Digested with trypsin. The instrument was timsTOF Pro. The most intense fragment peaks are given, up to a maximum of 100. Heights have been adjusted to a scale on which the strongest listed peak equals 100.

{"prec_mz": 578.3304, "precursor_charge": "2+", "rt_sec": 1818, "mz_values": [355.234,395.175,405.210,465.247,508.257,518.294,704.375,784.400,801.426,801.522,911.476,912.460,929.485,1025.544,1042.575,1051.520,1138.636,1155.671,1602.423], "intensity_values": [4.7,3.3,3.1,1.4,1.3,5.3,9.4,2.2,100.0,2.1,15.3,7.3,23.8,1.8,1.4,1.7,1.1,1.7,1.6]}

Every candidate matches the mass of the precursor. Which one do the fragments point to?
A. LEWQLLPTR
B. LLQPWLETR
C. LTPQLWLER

Answer B: LLQPWLETR. The b and y ion matches total 1 for A, 8 for B and 1 for C.

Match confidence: 99%
Fragment ions:
b3: 355.234
y3: 405.210
y7++: 465.247
y4: 518.294
y5: 704.375
y6-NH3: 784.400
y6: 801.426
y7-H2O: 911.476
y7-NH3: 912.460
y7: 929.485
y8-NH3: 1025.544
y8: 1042.575